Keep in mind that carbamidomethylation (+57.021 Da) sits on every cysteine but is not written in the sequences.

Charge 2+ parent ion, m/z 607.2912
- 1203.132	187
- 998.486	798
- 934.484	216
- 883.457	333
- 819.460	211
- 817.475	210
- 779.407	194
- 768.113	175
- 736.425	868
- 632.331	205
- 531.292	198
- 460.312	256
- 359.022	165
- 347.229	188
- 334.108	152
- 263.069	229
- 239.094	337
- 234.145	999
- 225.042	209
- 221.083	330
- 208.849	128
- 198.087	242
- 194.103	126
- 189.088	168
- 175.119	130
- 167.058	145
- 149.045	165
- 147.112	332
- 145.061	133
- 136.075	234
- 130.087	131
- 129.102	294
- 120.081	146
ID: GSADM(ox)FELLSK
Estimated probability: 0.99
PTMs: oxidation on M5
Precursor error: -1.5 ppm
Bond coverage: 8 of 10
Protein: DNA replication licensing factor MCM3 (LOC113493407, A0A7E5VFW3)
Location: 289-299
Protein's organism: Trichoplusia ni
What each peak is:
147.112  y1
234.145  y2
347.229  y3
460.312  y4
736.425  y6
883.457  y7
998.486  y8
145.061  b2
129.102  y1-H2O
130.087  y1-NH3
819.460  y7-CH4SO
934.484  y8-CH4SO
198.087  b3-H2O
263.069  internal DM(ox)
334.108  internal ADM(ox)
120.081  Imm-F

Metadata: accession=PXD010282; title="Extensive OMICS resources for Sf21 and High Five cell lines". Species in the dataset: Spodoptera frugiperda and Trichoplusia ni. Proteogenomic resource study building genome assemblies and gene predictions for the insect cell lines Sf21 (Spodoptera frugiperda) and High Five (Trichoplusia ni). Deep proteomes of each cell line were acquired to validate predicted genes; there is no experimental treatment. The sample was digested using trypsin. Fragment m/z values are singly charged equivalents where a charge could be assigned, and as recorded otherwise.